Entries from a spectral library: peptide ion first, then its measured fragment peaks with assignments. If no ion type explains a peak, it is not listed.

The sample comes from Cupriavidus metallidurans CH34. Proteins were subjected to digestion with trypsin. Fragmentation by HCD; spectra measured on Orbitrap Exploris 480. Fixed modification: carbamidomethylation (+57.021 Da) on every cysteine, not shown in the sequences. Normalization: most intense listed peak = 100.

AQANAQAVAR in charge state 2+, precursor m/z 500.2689
'911.471','9' "y9-NH3"
'800.437','100' "y8"
'729.398','29' "y7"
'615.357','27' "y6"
'544.320','22' "y5"
'416.264','20' "y4"
'368.155','12' "b4-NH3"
'271.138','7' "b3"
'200.102','59' "b2"
'183.077','29' "b2-NH3"
'175.119','13' "y1"
'172.107','8' "a2"
'158.093','7' "y1-NH3"
Confidence: 99%

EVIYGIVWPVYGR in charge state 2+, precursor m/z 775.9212
'1322.732','19' "y11"
'1209.643','74' "y10"
'1046.578','87' "y9"
'989.562','24' "y8"
'876.473','75' "y7"
'591.327','64' "y5"
'574.295','17' "y5-NH3"
'562.285','13' "b5"
'544.283','19' "b5-H2O"
'487.252','13' "b4-H2O"
'378.177','11' "y3-NH3"
'342.205','15' "b3"
'334.176','23' "int IYG"
'324.193','11' "b3-H2O"
'277.156','12' "int IY"
'249.159','23' "int IY-CO"
'229.118','100' "b2"
'211.108','19' "b2-H2O"
'201.123','65' "a2"
'197.129','22' "int PV"
'175.119','42' "y1"
'171.113','16' "int GI"
'159.092','32' "Imm-W"
Confidence: 99%

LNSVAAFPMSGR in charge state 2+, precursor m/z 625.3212
'1022.508','35' "y10"
'935.471','18' "y9"
'836.405','100' "y8"
'765.365','43' "y7"
'694.335','37' "y6"
'547.266','64' "y5"
'530.241','15' "y5-NH3"
'396.227','11' "b4-H2O"
'315.166','19' "b3"
'297.156','36' "b3-H2O"
'228.135','40' "b2"
'175.118','62' "y1"
Confidence: 99%